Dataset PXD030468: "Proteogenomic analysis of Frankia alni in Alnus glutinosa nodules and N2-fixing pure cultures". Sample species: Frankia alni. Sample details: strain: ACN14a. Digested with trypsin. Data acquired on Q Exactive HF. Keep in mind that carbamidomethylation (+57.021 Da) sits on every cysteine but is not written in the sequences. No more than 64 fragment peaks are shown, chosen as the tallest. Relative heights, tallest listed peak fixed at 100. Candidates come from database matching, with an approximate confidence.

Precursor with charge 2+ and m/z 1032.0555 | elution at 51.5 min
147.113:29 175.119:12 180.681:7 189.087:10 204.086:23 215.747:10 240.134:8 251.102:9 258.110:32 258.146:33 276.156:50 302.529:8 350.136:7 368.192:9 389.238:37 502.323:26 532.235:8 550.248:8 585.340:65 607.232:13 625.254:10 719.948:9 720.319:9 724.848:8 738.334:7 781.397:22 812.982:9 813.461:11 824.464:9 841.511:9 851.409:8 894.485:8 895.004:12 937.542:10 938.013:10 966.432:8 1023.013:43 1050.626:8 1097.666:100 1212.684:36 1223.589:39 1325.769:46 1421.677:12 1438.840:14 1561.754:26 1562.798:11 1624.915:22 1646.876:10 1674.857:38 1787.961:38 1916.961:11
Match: STSYGELLDTRPQIIIEK, secure
Modified residues: none
Precursor error: +0.9 ppm
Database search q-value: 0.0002
From protein: Large ribosomal subunit protein uL13 (rplM, Q0RRN9)
Position in protein: 73-90
Protein's organism: Frankia alni
Neutral mass: 2062.096 Da
Residues the ladder does not order: S1-T2, S3-Y4, G5-E6, T10-R11, P12-Q13
Explained peaks: y1 147.11 | b2 189.09 | internal SY 251.10 | b3-H2O 258.11 | y2-H2O 258.15 | y2 276.16 | internal YGE 350.14 | y3 389.24 | y4 502.32 | b6-H2O 607.23 | b6 625.25 | y12²⁺ 719.95 | b7-H2O 720.32 | b13²⁺ 724.85 | b7 738.33 | b14²⁺ 781.40 | y14²⁺ 812.98 | b8 851.41 | b16²⁺ 894.49 | y16²⁺ 938.01 | b9 966.43 | y9 1097.67 | y10 1212.68 | b11 1223.59 | y11 1325.77 | y12 1438.84 | y14 1624.92 | a15 1646.88 | b15 1674.86 | b16 1787.96 | b17 1916.96